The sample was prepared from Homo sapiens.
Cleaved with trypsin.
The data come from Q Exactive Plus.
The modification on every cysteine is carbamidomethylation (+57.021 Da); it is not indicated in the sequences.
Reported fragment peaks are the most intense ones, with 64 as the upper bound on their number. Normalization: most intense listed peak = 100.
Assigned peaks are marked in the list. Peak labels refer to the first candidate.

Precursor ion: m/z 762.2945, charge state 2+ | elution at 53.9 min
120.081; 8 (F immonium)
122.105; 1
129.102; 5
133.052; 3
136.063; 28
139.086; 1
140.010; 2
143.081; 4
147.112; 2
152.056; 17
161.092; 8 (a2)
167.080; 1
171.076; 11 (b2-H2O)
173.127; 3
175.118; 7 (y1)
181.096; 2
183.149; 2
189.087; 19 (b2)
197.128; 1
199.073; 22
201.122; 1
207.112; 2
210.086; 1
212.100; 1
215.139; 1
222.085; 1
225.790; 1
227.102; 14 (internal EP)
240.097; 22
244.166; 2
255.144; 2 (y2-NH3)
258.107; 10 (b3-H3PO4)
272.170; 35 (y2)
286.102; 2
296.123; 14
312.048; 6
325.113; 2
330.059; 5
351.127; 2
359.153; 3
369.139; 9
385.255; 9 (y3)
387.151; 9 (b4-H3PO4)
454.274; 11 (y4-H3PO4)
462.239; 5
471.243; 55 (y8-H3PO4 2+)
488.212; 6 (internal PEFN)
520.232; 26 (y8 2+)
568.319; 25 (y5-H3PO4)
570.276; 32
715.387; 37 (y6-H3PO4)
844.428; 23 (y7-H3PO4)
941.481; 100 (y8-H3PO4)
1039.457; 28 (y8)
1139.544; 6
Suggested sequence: TSS(ph)EPEFNS(ph)LPR (fair); alternatively TS(ph)SEPEFNS(ph)LPR (speculative)
Too few site-determining ions to place the modification firmly.
Species: Homo sapiens
Measured neutral mass: 1522.574 Da